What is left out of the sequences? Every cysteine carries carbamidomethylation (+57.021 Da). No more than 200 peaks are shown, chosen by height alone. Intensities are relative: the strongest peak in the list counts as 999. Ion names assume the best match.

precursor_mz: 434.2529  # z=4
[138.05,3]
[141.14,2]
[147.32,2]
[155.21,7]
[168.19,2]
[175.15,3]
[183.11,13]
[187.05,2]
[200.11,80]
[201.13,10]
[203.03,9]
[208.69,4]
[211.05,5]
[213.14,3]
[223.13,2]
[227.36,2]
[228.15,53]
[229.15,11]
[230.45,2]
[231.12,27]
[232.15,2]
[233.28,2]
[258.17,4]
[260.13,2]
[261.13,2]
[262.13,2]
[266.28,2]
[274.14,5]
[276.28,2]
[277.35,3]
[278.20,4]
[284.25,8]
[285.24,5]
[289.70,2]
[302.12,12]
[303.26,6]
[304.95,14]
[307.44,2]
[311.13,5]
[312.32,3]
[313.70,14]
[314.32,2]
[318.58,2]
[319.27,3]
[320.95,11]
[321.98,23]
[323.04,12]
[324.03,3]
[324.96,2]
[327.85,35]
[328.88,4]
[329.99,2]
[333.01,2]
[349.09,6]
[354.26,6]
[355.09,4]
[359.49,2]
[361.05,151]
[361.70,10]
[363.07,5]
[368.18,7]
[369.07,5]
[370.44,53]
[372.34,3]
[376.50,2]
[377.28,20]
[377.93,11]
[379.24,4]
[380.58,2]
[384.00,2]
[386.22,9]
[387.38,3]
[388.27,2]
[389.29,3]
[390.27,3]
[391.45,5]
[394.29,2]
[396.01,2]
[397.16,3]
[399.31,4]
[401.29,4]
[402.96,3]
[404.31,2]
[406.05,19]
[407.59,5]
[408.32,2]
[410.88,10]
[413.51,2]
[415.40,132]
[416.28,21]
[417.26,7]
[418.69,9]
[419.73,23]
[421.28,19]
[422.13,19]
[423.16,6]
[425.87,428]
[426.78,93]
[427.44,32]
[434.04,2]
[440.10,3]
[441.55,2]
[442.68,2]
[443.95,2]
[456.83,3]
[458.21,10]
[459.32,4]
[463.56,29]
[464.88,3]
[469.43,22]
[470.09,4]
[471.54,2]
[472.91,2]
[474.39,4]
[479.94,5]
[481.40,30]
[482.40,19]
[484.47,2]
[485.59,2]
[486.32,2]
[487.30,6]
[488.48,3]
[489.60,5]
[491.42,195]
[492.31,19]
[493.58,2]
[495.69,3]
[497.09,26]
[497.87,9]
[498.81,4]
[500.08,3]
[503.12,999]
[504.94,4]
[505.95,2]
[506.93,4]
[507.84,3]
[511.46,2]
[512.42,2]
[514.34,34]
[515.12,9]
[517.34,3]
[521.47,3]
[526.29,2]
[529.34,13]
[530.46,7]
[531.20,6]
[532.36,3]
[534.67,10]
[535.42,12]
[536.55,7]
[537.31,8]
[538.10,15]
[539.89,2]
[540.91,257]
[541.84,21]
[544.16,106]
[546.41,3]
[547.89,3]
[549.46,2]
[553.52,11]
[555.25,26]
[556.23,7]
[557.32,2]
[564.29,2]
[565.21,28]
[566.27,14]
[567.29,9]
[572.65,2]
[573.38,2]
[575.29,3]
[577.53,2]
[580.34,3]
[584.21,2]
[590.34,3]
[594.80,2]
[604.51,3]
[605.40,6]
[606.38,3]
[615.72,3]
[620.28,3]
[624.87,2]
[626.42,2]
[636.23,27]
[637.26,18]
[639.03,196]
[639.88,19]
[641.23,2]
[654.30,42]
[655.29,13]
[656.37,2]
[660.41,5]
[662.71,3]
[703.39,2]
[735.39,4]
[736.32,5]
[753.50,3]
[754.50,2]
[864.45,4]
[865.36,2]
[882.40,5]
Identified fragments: 370.44 -> y6++, 491.42 -> y8++ +EL, 361.05 -> y9+++ +V, 639.03 -> y11++ +PV, 469.43 -> y12+++ +E, 503.12 -> y13+++ +T, 228.15 -> b2+ +NL, 555.25 -> b5+ +TEP, 654.30 -> b6+ +V, 636.23 -> b6-H2O+, 200.11 -> a2+, 540.91 -> y9++ or y14+++, 556.23 -> b5+ isotope, 655.29 -> b6+ isotope
Suggested sequence: NLTEPVVELVSHIKR
Confidence in the match: 99%
Modifications: none | Molecular formula: C77H132N22O23 | Mass error: -0.6 ppm | Cleavages seen: 7 of 14

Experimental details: Origin (species): Magallana gigas. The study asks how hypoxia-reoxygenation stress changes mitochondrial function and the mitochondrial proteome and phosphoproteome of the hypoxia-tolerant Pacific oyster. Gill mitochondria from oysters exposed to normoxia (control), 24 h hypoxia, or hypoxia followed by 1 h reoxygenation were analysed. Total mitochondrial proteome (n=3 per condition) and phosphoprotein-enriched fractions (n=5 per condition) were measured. Proteins were subjected to digestion with trypsin. MS2 resolution: low (0.5 m/z tolerance).